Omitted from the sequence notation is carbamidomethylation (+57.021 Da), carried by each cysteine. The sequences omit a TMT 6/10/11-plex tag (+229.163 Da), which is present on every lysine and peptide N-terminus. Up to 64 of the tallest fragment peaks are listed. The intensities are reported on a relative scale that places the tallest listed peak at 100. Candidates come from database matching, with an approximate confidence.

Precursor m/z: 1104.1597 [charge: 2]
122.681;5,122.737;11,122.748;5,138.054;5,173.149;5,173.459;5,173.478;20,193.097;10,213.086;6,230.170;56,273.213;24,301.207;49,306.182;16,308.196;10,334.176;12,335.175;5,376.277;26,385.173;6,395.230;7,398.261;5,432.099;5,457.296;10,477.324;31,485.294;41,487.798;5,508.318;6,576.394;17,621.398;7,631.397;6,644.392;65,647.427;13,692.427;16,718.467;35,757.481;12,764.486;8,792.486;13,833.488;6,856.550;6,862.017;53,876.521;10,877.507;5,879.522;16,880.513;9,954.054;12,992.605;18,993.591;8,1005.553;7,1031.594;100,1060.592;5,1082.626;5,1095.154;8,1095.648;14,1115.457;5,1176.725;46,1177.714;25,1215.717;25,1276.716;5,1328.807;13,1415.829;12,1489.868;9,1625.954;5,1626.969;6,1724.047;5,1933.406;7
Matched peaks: 376.277 = y1 | 477.324 = y2 | 576.394 = y3 | 647.427 = y4 | 718.467 = y5 | 833.488 = y6 | 1031.594 = y8 | 1215.717 = y10 | 1328.807 = y11 | 1415.829 = y12 | 1625.954 = y14 | 862.017 = y15++ | 954.054 = y17++ | 301.207 = b1 | 398.261 = b2 | 485.294 = b3 | 792.486 = b6 | 879.522 = b7 | 992.605 = b8 | 1176.725 = b10 | 1489.868 = b13 | 273.213 = a1 | 457.296 = a3 | 764.486 = a6 | 1095.154 = precursor-H2O++ | 1095.648 = precursor-NH3++ | 308.196 = int. PPL | 385.173 = int. APTD | 395.230 = int. SPPL | 621.398 = int. PPLSLL | 230.170 = intact tag | 1626.969 = y14 iso1
Leading candidate: APSPPLSLLAPTDAAVTK
How sure: confident
Close rivals: n/a
Precursor error: +3.2 ppm
Bonds covered: 14 of 17
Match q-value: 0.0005
Measured neutral mass: 2206.305 Da

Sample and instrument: Sample: Chlamydomonas reinhardtii. Conditions of this sample: material: extracellular vesicles from culture medium. Protease for the digest: trypsin. Peptides were fragmented with HCD and the spectra were recorded on Orbitrap Fusion.